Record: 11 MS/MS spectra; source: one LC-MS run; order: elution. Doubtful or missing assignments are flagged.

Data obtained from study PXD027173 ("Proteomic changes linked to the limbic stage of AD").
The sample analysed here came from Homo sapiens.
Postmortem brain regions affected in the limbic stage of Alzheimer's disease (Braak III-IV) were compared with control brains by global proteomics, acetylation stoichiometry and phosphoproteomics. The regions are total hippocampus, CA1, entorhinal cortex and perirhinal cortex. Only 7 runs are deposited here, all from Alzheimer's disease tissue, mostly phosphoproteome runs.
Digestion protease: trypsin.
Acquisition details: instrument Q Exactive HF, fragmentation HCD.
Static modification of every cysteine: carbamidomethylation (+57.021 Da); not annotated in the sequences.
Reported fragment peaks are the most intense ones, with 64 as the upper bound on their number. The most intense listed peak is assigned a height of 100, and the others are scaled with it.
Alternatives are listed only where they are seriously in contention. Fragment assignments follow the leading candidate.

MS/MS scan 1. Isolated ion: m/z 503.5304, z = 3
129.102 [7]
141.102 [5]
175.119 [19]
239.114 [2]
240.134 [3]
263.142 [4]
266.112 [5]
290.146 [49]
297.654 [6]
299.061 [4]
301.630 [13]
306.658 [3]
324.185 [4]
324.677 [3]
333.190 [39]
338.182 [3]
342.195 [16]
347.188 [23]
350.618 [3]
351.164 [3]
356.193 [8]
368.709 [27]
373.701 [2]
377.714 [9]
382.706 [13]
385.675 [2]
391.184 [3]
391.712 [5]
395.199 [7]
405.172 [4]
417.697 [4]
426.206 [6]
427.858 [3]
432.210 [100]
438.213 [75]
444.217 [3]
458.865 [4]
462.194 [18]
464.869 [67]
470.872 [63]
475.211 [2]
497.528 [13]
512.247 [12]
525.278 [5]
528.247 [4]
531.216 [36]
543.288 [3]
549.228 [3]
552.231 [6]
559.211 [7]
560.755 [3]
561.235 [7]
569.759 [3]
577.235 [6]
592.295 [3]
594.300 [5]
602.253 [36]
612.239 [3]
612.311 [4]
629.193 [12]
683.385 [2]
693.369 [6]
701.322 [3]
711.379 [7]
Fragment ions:
y1	175.119
y2	290.146
y3	405.172
y4	462.194
y5	629.193
y6++	350.618
b4	543.288
y5-H3PO4	531.216
y5-H3PO4++	266.112
y6-H3PO4	602.253
y6-H3PO4++	301.630
y7-H3PO4	701.322
y7-H3PO4++	351.164
y10-H3PO4++	577.235
b2-H2O	240.134
b4-H2O	525.278
b4-H2O++	263.142
b5-H3PO4	612.311
b5-H3PO4++	306.658
b6-H3PO4	711.379
b6-H3PO4++	356.193
b7-H3PO4++	391.712
b8-H3PO4++	475.211
b10-H3PO4++	561.235
parent-H3PO4+++	470.872
parent-H2O+++	497.528
Best hit: EKRES[Phospho]VAS[Phospho]GDDR (very strong)

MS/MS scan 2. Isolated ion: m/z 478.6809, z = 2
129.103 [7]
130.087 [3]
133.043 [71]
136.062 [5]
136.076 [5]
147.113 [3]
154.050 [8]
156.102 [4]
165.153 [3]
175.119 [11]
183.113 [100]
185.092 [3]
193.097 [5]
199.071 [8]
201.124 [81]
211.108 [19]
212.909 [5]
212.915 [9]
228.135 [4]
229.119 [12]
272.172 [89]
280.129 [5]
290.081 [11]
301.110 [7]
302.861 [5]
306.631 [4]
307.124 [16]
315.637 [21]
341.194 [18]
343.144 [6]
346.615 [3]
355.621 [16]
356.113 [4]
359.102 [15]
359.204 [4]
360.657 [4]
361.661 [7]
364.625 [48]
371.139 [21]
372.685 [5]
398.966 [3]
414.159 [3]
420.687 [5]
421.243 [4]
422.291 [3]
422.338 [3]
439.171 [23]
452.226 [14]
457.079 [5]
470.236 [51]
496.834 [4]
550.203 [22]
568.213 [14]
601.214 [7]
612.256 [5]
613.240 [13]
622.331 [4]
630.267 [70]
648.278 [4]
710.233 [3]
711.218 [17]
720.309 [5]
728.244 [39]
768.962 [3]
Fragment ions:
y1	175.119
y2	272.172
y3	439.171
y4	568.213
y5	728.244
y5++	364.625
y6++	414.159
b2	229.119
y3-H3PO4	341.194
y4-H3PO4	470.236
y4-H2O	550.203
y5-H3PO4	630.267
y5-H2O	710.233
y5-NH3	711.218
y5-H3PO4++	315.637
y5-H2O++	355.621
y5-NH3++	356.113
b2-H2O	211.108
b3-H2O	371.139
a2	201.124
int CE	290.081
int CES[Phospho]	457.079
imm C(cam)	133.043
Best hit: EVCES[Phospho]PR (very strong)

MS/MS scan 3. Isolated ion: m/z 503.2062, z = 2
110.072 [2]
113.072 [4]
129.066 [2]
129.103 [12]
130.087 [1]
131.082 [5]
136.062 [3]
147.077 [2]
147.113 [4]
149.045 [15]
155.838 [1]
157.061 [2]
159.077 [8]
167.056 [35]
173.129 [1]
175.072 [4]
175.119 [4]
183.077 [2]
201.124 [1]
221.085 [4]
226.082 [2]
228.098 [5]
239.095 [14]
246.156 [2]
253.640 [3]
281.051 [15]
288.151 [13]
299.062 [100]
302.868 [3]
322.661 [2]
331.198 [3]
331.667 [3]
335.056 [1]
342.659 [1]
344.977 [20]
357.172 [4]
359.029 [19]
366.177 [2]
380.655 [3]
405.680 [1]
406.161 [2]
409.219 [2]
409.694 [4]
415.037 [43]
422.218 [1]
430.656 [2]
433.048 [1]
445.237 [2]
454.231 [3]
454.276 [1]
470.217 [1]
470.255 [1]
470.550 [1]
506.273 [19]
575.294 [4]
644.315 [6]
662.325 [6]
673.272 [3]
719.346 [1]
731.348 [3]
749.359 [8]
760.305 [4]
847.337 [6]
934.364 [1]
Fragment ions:
y1	175.119
y2	246.156
y3	409.219
y4	506.273
y4++	253.640
y5	673.272
y6	760.305
y6++	380.655
y7	847.337
y8	934.364
b2	159.077
y5-H3PO4	575.294
y5-H3PO4++	288.151
y6-H3PO4	662.325
y6-H3PO4++	331.667
y7-H3PO4	749.359
b3-H2O	228.098
a2	131.082
Best hit: ASSSS[Phospho]PYAR (very strong)

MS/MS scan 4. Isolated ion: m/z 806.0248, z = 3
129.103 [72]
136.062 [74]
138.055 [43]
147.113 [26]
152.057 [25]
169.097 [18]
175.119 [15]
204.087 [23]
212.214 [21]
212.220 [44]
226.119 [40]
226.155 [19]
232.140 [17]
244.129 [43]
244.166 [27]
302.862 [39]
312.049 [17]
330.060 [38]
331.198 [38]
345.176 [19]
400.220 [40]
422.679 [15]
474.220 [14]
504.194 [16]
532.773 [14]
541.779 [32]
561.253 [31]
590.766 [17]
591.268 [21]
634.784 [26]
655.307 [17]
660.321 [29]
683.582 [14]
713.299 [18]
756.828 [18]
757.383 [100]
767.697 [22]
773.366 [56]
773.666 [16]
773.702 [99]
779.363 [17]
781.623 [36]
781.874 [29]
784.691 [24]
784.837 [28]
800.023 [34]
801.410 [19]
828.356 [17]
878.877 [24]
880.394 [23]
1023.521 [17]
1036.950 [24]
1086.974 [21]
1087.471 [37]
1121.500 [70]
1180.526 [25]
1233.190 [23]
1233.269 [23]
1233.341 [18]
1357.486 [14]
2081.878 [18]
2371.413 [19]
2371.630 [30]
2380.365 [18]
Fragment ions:
y1	147.113
y3	331.198
y11	1180.526
y11++	590.766
y15++	784.837
y16++	828.356
y17++	878.877
y21++	1086.974
b2	244.129
b3	345.176
b4	474.220
b5	561.253
b6	660.321
y1-H2O	129.103
y4-H3PO4	400.220
y11-H3PO4++	541.779
y16-H3PO4++	779.363
b2-H2O	226.119
parent-H3PO4+++	773.366
parent-CH4SO+++	784.691
parent-H2O+++	800.023
y11++ M+1	591.268
parent-H3PO4+++ M+1	773.702
y21++ M+1	1087.471
Best hit: DKTESVTSGPM[Oxidation]SPEGSPSKS[Phospho]PSK (strong)

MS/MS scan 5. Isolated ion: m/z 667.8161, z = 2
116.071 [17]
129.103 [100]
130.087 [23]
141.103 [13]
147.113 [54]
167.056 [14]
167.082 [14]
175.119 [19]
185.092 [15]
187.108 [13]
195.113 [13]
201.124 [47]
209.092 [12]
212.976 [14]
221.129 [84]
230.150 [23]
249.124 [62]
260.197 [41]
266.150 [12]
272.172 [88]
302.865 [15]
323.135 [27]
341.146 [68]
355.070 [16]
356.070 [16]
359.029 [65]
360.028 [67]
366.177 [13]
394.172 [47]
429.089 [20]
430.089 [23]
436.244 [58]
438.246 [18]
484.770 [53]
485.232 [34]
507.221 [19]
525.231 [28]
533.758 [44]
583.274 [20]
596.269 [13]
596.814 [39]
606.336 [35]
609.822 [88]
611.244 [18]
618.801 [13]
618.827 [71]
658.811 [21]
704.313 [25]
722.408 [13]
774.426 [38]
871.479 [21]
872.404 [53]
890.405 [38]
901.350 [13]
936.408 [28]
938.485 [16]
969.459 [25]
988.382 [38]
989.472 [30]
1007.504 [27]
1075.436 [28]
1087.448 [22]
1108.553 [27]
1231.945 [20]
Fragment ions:
y1	147.113
y2	260.197
y6	722.408
y8	938.485
b2	230.150
b9	1075.436
y1-H2O	129.103
y1-NH3	130.087
y9-H3PO4	1007.504
y10-H3PO4	1108.553
parent-H3PO4++	618.827
parent-H2O++	658.811
Best hit: KTS[Phospho]TDFSEVIK (strong)

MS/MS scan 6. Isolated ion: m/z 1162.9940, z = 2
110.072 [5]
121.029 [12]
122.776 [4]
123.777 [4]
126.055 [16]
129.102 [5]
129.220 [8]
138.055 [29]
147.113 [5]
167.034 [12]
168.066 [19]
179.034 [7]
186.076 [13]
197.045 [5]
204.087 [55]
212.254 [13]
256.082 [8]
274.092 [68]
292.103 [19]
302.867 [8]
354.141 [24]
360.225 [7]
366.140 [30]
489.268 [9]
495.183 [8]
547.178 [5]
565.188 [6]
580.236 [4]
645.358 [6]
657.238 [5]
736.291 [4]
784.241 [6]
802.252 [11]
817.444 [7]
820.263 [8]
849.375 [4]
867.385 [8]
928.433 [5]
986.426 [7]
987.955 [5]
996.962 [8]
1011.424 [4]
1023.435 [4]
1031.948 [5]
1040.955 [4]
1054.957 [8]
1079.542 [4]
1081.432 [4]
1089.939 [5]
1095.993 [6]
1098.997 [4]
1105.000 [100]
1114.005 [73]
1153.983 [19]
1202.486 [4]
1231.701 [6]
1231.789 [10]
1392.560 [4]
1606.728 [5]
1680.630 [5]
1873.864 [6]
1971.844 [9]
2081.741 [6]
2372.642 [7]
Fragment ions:
y1	147.113
y3	360.225
y4	489.268
y6	645.358
y8	817.444
y18	1971.844
y18++	986.426
y19++	1054.957
b3	354.141
b5	580.236
b8	867.385
b15	1680.630
b20++	1089.939
y1-H2O	129.102
y18-H3PO4	1873.864
b7-H2O	736.291
b8-H2O	849.375
b10-H3PO4	1023.435
b20-H3PO4++	1040.955
b20-NH3++	1081.432
parent-H3PO4++	1114.005
parent-H2O++	1153.983
imm H	110.072
Best hit: SEHPESSLSS[Phospho]EEETAGVENVK (weak); alternatively SEHPESSLS[Phospho]SEEETAGVENVK (weak)

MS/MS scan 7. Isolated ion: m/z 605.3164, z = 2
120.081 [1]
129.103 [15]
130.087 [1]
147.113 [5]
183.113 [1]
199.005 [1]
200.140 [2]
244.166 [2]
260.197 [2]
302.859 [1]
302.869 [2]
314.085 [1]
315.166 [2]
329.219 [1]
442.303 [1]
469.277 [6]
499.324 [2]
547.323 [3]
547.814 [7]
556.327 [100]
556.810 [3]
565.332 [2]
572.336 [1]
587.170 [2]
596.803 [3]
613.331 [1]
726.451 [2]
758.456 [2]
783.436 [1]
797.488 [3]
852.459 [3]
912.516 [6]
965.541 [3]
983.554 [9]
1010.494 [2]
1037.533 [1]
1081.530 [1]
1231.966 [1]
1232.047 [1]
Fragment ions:
y1	147.113
y2	260.197
y10	1010.494
y11	1081.530
b2	200.140
b3	315.166
b7	613.331
b9	783.436
y1-H2O	129.103
y1-NH3	130.087
y3-H3PO4	329.219
y4-H3PO4	442.303
y5-H3PO4	499.324
y8-H3PO4	726.451
y9-H3PO4	797.488
y10-H3PO4	912.516
y11-H3PO4	983.554
b2-NH3	183.113
b10-H3PO4	852.459
b11-H3PO4	965.541
parent-H3PO4++	556.327
parent-NH3++	596.803
Best hit: KADAGGLGIS[Phospho]IK (very strong)

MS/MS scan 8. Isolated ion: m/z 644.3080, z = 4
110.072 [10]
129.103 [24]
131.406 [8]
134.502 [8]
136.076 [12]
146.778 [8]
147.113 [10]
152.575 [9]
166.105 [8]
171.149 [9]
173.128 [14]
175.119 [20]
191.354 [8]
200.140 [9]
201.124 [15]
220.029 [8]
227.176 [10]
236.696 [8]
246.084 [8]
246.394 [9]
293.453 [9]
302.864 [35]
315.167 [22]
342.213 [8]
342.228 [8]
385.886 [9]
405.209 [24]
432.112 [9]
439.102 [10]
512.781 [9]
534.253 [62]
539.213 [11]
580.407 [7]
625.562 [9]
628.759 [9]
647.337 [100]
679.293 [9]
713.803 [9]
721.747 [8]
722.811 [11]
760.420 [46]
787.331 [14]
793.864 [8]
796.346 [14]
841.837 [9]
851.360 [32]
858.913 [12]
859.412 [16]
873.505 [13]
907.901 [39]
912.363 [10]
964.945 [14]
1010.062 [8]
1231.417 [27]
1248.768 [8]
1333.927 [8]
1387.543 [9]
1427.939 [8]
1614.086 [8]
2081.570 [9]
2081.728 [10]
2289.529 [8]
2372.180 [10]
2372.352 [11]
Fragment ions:
y1	175.119
y3	405.209
y4	534.253
y5	647.337
y6	760.420
y7	873.505
b2	200.140
b3	315.167
b12++	679.293
b13++	722.811
b14++	787.331
b15++	851.360
b16++	907.901
b13-H2O++	713.803
b16-H3PO4++	858.913
int LL	227.176
b16-H3PO4++ M+1	859.412
Best hit: AKDPPRS[Phospho]PPDSESEQLLLETER (moderate); alternatively AKDPPRSPPDS[Phospho]ESEQLLLETER (very weak)

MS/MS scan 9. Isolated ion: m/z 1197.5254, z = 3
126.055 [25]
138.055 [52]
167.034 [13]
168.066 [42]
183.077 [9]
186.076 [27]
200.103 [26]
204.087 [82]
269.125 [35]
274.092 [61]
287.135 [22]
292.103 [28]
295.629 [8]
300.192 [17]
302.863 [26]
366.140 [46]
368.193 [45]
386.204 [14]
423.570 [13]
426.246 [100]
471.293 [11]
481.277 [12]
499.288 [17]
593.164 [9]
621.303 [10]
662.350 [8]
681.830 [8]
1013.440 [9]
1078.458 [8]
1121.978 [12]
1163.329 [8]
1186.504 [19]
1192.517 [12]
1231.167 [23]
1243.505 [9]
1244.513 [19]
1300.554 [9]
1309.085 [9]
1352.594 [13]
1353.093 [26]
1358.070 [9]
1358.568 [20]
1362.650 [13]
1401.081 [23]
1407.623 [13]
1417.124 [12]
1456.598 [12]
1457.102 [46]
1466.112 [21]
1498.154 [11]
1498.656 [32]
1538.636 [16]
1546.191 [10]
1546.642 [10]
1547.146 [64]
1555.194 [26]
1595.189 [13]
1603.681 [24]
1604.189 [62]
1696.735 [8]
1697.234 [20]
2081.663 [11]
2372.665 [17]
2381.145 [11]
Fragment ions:
y4	426.246
y13	1362.650
y13++	681.830
y19++	1013.440
y23++	1243.505
y26++	1401.081
y28++	1546.642
b2	200.103
b3	287.135
b4	386.204
b5	499.288
b6	662.350
y27-NH3++	1456.598
b2-NH3	183.077
b3-H2O	269.125
b4-H2O	368.193
b5-H2O	481.277
a5	471.293
int SVL	300.192
Best hit: AQSVLYQSDLDESESCTAEDGATSRPLSS[Phospho]PPGR (moderate); alternatively AQSVLYQSDLDESESCTAEDGATSRPLS[Phospho]SPPGR (very weak); alternatively AQSVLYQSDLDESESCTAEDGATS[Phospho]RPLSSPPGR (very weak)

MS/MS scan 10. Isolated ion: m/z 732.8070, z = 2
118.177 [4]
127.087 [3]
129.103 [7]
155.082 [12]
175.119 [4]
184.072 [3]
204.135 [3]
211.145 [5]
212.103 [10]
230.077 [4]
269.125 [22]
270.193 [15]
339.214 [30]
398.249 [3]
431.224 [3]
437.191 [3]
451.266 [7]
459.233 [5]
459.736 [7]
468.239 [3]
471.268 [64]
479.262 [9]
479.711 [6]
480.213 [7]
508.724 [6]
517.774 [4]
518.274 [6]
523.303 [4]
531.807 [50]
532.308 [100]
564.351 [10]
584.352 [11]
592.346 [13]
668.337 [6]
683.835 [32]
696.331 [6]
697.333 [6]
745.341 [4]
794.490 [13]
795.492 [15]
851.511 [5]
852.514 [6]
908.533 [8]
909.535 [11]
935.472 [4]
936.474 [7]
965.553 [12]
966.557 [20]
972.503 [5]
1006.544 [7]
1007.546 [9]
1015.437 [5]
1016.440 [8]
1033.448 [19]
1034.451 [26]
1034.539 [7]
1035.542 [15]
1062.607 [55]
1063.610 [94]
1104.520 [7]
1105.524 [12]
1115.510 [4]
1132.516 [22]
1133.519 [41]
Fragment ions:
y2	204.135
b2	230.077
y1-H2O	129.103
Best hit: NDSFT[Phospho]TCIELGK (very weak); alternatively NDSFTT[Phospho]CIELGK (very weak); alternatively NDS[Phospho]FTTCIELGK (very weak)

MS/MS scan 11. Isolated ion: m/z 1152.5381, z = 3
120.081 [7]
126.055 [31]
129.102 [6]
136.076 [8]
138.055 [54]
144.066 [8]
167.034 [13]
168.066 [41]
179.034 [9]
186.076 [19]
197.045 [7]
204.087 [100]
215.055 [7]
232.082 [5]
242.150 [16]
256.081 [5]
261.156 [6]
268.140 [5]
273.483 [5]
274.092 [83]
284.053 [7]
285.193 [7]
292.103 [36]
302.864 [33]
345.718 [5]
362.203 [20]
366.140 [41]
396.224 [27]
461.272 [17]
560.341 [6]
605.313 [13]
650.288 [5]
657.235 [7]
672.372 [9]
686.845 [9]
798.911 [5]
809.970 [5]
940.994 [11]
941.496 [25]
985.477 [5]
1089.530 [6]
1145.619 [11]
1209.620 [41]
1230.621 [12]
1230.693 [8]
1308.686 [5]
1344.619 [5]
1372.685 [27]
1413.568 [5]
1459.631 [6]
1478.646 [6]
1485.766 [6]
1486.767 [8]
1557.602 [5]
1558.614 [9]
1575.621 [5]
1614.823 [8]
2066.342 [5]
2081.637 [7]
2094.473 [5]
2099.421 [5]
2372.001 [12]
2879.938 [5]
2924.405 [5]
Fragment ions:
y2	261.156
y3	362.203
y4	461.272
y5	560.341
y10	1209.620
y10++	605.313
y11	1372.685
y11++	686.845
y12	1485.766
y16++	940.994
b2	242.150
b15	1575.621
y1-H2O	129.102
y10-CH4SO	1145.619
y11-CH4SO	1308.686
b13-H2O	1413.568
b15-H2O	1557.602
int PGLQ	396.224
int PYEM[Oxidation]L	650.288
int PGLQIY	672.372
imm F	120.081
imm Y	136.076
y12 M+1	1486.767
b15-H2O M+1	1558.614
Best hit: LQSTEFS[Phospho]PSGSETGSPGLQIYPYEM[Oxidation]LVVTNK (weak); alternatively LQS[Phospho]TEFSPSGSETGSPGLQIYPYEM[Oxidation]LVVTNK (very weak); alternatively LQST[Phospho]EFSPSGSETGSPGLQIYPYEM[Oxidation]LVVTNK (very weak); alternatively LQSTEFSPS[Phospho]GSETGSPGLQIYPYEM[Oxidation]LVVTNK (very weak)